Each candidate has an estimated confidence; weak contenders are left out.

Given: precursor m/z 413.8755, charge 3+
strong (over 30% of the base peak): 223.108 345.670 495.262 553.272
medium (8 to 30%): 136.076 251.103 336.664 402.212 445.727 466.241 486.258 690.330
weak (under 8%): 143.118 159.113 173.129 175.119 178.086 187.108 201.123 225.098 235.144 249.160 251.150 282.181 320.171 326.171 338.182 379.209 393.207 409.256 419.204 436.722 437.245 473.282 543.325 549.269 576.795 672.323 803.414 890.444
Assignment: SYVSIHSSGFR
Confidence in the match: 0.99
Modifications: none; Intensity explained: 91%; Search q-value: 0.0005; Precursor neutral mass: 1238.605 Da; Order not shown by the fragments: G9-F10
Peak annotations: 136.08 is imm(Y), 159.11 is int. VS-CO, 173.13 is int. SI-CO, 175.12 is y1, 187.11 is int. VS, 201.12 is int. SI, 223.11 is a2, 225.10 is int. HS, 251.10 is b2, 251.15 is int. IH, 320.17 is int. SIH-H2O, 336.66 is y6-H2O(2+), 338.18 is int. SIH, 345.67 is y6(2+), 379.21 is y3, 393.21 is y7-H2O(2+), 402.21 is y7(2+), 436.72 is y8-H2O(2+), 445.73 is y8(2+), 466.24 is y4, 486.26 is y9-H2O(2+), 495.26 is y9(2+), 553.27 is y5, 576.80 is y10(2+), 672.32 is y6-H2O, 690.33 is y6, 803.41 is y7, 890.44 is y8

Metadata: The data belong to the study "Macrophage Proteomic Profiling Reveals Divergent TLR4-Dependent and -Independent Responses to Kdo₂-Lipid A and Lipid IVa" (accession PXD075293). The sample analysed here came from Mus musculus. Sample details: strain: immortalized bone-marrow-derived macrophages (iBMDM); material: cells; genotype: wild type; treatment: Pam3CSK4 priming then transfected Kdo2-lipid A (double stimulation); time: 6 h priming then 24 h transfection. Cleaved with trypsin. Instrument used: LTQ Orbitrap Elite. Fragmentation used: HCD.